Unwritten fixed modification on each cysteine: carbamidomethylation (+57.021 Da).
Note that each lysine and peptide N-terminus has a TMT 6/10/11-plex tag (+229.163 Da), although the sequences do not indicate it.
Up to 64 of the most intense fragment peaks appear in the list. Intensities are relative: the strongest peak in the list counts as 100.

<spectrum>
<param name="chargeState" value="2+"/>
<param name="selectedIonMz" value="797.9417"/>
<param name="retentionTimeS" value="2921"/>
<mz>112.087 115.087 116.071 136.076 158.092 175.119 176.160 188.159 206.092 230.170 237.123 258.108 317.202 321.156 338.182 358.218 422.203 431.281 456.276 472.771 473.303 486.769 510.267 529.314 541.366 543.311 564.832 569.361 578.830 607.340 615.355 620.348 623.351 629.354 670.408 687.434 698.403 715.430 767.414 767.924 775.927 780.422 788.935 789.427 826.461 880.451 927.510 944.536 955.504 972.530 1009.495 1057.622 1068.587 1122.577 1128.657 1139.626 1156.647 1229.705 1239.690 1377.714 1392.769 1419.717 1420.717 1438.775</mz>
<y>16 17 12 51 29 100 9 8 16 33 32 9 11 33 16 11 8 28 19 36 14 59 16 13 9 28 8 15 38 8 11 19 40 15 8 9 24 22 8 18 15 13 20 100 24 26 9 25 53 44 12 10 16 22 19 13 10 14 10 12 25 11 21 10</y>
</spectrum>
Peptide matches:
#1 SRLEQEIATYR, probability 99%
Modified residues: only the fixed ones; Chemical formula: C66[13C]4H116N19[15N]O22; Calculated mass: 1593.8678 Da; Mass error: +0.7 ppm; Explained intensity: 72%; Taxon: Homo sapiens; Order not fixed by the main ion series: Q5-E6
Matched peaks:
imm R-NH3: 112.087
imm Y: 136.076
y1-NH3: 158.092
y1: 175.119
intact tag: 230.170
internal-EQ: 258.108
b1: 317.202
y2-NH3: 321.156
y2: 338.182
y3-NH3: 422.203
b2-NH3: 456.276
b2: 473.303
b6++: 486.769
y4: 510.267
b7++: 543.311
b3-NH3: 569.361
b8++: 578.830
b9-H2O++: 620.348
y5: 623.351
b9++: 629.354
a4: 687.434
b4-NH3: 698.403
b4: 715.430
p-H2O++: 788.935
p-NH3++: 789.427
b5-NH3: 826.461
y7: 880.451
a6: 944.536
b6-NH3: 955.504
b6: 972.530
y8: 1009.495
b7-NH3: 1068.587
y9: 1122.577
a8: 1128.657
b8-NH3: 1139.626
b8: 1156.647
b9-H2O: 1239.690

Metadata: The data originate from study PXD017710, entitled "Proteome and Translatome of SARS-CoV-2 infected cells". The sample was prepared from Homo sapiens. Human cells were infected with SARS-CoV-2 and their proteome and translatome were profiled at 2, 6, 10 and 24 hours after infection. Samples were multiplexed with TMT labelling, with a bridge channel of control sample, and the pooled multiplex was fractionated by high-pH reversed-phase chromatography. Conditions of this sample: run type: fraction series; material: cells; fraction: 2. The proteins were cleaved with trypsin. The fragmentation method was HCD, and the measurements were made on Q Exactive HF.